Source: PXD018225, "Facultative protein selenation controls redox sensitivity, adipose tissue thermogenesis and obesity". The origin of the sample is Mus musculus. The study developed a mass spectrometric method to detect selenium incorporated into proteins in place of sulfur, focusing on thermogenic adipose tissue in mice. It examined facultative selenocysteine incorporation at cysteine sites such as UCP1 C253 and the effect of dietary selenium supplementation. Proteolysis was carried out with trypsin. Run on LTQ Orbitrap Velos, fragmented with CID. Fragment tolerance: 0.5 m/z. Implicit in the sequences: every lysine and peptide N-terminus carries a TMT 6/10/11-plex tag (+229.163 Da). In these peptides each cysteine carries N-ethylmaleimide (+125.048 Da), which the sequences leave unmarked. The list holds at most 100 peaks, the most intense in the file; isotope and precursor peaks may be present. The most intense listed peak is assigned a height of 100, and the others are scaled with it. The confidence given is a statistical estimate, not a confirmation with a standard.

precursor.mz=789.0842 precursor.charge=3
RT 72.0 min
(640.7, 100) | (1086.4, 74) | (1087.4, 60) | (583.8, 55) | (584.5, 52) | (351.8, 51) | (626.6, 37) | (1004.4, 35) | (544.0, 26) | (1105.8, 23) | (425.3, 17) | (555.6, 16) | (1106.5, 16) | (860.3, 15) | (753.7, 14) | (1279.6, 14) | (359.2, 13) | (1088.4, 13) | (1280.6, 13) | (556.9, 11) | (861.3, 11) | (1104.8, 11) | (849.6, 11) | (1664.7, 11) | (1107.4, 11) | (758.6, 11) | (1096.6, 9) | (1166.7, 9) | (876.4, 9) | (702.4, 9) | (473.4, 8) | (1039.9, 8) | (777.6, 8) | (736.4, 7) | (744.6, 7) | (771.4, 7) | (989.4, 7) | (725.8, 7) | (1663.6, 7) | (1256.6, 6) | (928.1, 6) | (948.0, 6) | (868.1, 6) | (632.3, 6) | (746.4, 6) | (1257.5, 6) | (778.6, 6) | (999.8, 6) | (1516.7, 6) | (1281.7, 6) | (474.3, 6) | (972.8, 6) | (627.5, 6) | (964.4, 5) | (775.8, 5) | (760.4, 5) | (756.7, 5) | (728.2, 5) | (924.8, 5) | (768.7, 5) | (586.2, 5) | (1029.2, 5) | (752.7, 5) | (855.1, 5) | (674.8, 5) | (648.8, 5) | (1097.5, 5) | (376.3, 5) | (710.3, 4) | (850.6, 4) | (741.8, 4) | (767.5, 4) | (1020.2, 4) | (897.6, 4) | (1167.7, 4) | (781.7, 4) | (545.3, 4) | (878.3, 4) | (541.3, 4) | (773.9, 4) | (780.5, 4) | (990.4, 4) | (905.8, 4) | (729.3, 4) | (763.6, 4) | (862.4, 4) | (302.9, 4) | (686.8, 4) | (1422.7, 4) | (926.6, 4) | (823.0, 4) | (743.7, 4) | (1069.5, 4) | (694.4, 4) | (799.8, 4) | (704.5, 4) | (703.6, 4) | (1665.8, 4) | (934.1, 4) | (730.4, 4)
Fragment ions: y3 +ALR at 359.2, y6 +GTD at 632.3, y7 +C at 860.3, y8 +E at 989.4, y9 +P at 1086.4, y9^2 at 544.0, y11 +GI at 1256.6, y12^2 +Y at 710.3, y13 +P at 1516.7, y14 +F at 1663.6, b2 +KD at 702.4, b2^2 at 351.8, b3 +F at 849.6, b3^2 at 425.3, b5^2 +PY at 555.6, b6 +G at 1166.7, b6^2 at 583.8, b7 +I at 1279.6, b7^2 at 640.7, b9^2 +PE at 753.7, b13^2 at 1004.4, b14^2 +A at 1039.9, b2 isotope at 703.6, b3 isotope at 850.6, y8 isotope at 990.4, y9 isotope at 1087.4, b6 isotope at 1167.7, y11 isotope at 1257.5, b7 isotope at 1280.6
Candidate sequences:
#1 KDFPYGIPECGTDALR [0.99]
Modified residues: only the fixed ones; Elemental formula: C101[13C]8H167N23[15N]2O31S; Theoretical neutral mass: 2364.2190 Da; Mass error: +5.0 ppm; Share of listed intensity explained: 54%; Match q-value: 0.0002; From protein: Valine--tRNA ligase, mitochondrial (Vars2, Q3U2A8); Neutral mass: 2364.231 Da